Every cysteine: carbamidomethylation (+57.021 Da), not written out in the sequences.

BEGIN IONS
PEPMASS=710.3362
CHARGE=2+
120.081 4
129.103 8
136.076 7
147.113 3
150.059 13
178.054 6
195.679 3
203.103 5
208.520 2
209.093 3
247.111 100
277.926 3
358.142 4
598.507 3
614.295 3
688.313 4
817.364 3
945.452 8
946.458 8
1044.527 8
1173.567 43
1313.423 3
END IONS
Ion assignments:
- 136.076: immonium Y
- 150.059: y(1)
- 247.111: y(2)
- 358.142: y(3)-H2O
- 614.295: b(5)
- 688.313: int PCPAYV
- 945.452: b(8)
- 946.458: b(8)+i
- 1044.527: b(9)
- 1173.567: b(10)
Proposed peptide: LDKPCPAYVEPM
Probability: 0.90
PTMs: only the fixed ones
Formula: C63H98N14O19S2
Mass error: +0.3 ppm
Share of listed intensity explained: 81%
Backbone bonds with an ion: 5 of 11
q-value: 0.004
Taxon: Homo sapiens
Measured neutral mass: 1418.658 Da
Specificity: one end was not made by the enzyme

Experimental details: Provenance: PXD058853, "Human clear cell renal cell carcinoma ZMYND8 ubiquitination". Species: Homo sapiens. Proteins were subjected to digestion with trypsin. What were the spectra measured on? LTQ Orbitrap Elite. Where isotope peaks gave a fragment's charge, it was converted to its singly charged m/z.